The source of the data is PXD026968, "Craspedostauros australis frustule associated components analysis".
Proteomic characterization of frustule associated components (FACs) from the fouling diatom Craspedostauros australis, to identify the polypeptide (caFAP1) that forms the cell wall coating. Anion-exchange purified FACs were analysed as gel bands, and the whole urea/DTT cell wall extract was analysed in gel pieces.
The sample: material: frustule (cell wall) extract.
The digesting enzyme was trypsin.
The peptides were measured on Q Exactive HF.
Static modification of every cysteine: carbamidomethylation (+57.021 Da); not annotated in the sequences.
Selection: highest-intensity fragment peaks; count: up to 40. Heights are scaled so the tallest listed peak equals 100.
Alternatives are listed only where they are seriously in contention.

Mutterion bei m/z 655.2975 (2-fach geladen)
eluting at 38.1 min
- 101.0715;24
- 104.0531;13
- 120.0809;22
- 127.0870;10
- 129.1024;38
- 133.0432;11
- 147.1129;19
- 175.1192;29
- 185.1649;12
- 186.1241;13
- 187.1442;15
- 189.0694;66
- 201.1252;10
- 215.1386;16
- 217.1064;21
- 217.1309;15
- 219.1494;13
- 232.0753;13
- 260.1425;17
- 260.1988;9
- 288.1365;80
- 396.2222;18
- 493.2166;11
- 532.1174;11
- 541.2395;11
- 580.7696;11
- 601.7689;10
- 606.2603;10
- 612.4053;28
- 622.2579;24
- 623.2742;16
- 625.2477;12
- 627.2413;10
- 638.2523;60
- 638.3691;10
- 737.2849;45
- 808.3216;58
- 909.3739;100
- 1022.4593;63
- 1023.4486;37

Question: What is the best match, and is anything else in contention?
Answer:
1. MGVLTADECSAR (near certain, 99%)

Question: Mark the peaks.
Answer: imm. M = 104.05, imm. C(cam) = 133.04, y1 = 175.12, int LT-CO = 187.14, b2 = 189.07, int LT = 215.14, a3 = 260.14, b3 = 288.14, y4 = 493.22, y11-H2O(2+) = 580.77, y5 = 622.26, y6 = 737.28, y7 = 808.32, y8 = 909.37, y9 = 1022.46

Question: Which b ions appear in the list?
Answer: b2 and b3.

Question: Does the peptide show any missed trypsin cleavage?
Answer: None present.

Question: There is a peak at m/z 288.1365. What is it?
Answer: Ion: b3. m/z: 288.1365. Corresponds to the first 3 residues (MGV), charge 1+.